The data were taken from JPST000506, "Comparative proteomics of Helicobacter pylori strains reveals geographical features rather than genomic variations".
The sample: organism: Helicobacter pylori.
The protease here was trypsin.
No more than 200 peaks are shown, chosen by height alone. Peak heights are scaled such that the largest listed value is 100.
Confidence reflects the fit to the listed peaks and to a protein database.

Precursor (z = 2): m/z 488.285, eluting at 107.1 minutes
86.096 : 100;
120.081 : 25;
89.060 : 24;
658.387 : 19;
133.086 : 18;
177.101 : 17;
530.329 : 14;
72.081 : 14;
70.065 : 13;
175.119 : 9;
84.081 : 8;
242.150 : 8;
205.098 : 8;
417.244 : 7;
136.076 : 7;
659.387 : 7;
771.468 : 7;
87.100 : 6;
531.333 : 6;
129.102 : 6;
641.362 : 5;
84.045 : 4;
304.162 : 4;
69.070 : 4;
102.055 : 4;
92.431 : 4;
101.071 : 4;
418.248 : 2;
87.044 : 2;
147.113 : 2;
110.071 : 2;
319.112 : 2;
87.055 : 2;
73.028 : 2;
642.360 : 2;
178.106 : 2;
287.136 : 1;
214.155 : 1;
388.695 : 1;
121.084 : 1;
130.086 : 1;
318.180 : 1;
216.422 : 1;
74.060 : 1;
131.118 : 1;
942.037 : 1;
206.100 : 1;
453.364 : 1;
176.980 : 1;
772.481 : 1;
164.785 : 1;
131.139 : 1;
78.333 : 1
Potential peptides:
* GFIQILER [almost certain]
Modifications: none
Elemental formula: C45H74N12O12
Calculated mass: 974.5549 Da
Explained intensity: 69%
Backbone bonds with an ion: 6 of 7
Fragment ions: [(84.045, "imm. E-H2O"), (86.096, "imm. L/I"), (87.100, "imm. L/I M+1"), (101.071, "imm. Q"), (102.055, "imm. E"), (120.081, "imm. F"), (121.084, "imm. F M+1"), (175.119, "y1"), (177.101, "a2"), (178.106, "a2 M+1"), (205.098, "b2"), (206.100, "b2 M+1"), (214.155, "int. IQ-CO"), (242.150, "int. IQ"), (287.136, "y2-NH3"), (304.162, "y2"), (318.180, "b3"), (417.244, "y3"), (418.248, "y3 M+1"), (530.329, "y4"), (531.333, "y4 M+1"), (641.362, "y5-NH3"), (642.360, "y5-NH3 M+1"), (658.387, "y5"), (659.387, "y5 M+1"), (771.468, "y6")]